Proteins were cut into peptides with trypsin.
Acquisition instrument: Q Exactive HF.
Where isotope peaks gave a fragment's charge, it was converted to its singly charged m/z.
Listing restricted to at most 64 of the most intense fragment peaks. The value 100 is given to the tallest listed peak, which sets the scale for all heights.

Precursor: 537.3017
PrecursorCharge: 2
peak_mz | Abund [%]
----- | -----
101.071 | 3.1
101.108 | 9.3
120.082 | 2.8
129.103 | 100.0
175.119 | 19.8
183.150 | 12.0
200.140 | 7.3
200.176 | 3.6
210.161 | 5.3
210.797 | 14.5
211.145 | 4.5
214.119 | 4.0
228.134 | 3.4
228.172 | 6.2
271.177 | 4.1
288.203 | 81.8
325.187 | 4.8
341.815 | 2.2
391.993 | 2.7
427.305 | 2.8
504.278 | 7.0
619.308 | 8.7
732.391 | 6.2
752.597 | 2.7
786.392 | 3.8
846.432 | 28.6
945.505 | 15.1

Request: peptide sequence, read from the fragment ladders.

With a charge of 2+, the precursor at m/z 537.3017 amounts to 1072.589 Da as a neutral molecule.

The y series is read from the C-terminus and starts from water plus a proton (19.018):
y1 175.119: +156.101 = R
y2 288.203: +113.084 = L/I
y4 504.278: +216.075 = a gap (could be D + T, or E + S, in either order)
y5 619.308: +115.030 = D
y6 732.391: +113.083 = L/I
y7 846.432: +114.041 = N
y8 945.505: +99.073 = V
Difference between MH+ and the last y ion: 128.09 = K

That gives KVNLD[216.075]LR; these steps do not settle the rest. L stands for leucine or isoleucine, which have the same mass.

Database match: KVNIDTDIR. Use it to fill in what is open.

216.075: TD, 216.075 by calculation
Total: 1072.588 Da calculated, 1072.589 Da from the precursor.

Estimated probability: 0.99
Interpreted peaks: a1 (101.108), y1 (175.119), internal NI-CO (200.140), a2 (200.176), b2-H2O (210.161), b2-NH3 (211.145), internal VN (214.119), internal NI (228.134), b2 (228.172), y2-NH3 (271.177), y2 (288.203), b3-NH3 (325.187), y4 (504.278), y5 (619.308), y6 (732.391), y7 (846.432), y8 (945.505)